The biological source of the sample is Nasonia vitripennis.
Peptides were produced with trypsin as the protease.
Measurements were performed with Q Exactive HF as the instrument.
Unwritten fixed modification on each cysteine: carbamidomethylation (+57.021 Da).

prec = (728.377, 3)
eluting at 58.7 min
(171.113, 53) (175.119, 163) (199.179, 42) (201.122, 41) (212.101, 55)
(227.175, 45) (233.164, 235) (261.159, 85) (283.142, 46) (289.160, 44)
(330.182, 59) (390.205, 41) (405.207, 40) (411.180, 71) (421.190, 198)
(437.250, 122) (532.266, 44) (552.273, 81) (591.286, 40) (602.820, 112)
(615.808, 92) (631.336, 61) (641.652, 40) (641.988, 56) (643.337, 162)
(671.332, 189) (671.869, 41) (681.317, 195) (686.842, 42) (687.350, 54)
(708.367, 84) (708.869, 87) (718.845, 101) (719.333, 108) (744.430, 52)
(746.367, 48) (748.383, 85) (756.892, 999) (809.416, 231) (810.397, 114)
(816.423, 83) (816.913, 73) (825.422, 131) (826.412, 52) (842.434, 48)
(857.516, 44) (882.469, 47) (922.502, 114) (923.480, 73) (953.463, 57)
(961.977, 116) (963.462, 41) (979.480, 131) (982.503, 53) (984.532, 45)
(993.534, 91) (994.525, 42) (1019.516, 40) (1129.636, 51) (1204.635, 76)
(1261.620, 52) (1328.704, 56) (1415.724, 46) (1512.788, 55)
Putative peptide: FLCLHPPNPNAIKEDYVR
Chance of being right: 99%
Calculated monoisotopic mass: 2182.0993 Da; Matched intensity: 72%; Backbone bonds with an ion: 13 of 17; Source protein: Eukaryotic translation initiation factor 3 subunit L (100114220, A0A7M7G384); Organism: Nasonia vitripennis; Neutral mass: 2182.109 Da
Ion assignments: {"y(13)^2": 756.89, "a(2)": 233.16, "y(6)": 809.42, "b(3)": 421.19, "y(5)": 681.32, "b(5)": 671.33, "y(1)": 175.12, "a(5)": 643.34, "b(8)": 979.48, "y(14)^2": 825.42, "y(3)": 437.25, "y(16)^2": 961.98, "y(7)": 922.50, "y(10)^2": 602.82, "y(8)": 993.53, "y(12)^2+i": 708.87, "y(13)-NH3^2": 748.38, "b(2)": 261.16, "y(12)^2": 708.37, "b(14)^2": 816.42, "y(4)": 552.27, "y(10)": 1204.64, "y(14)-NH3^2": 816.91, "internal CLH": 411.18, "y(16)-NH3^2": 953.46, "y(16)^3+i": 641.99, "y(13)": 1512.79, "internal PN": 212.10, "b(11)": 1261.62, "y(12)": 1415.72, "internal PNA": 283.14, "y(6)^2": 405.21, "y(16)^3": 641.65, "internal PPNPNA": 591.29}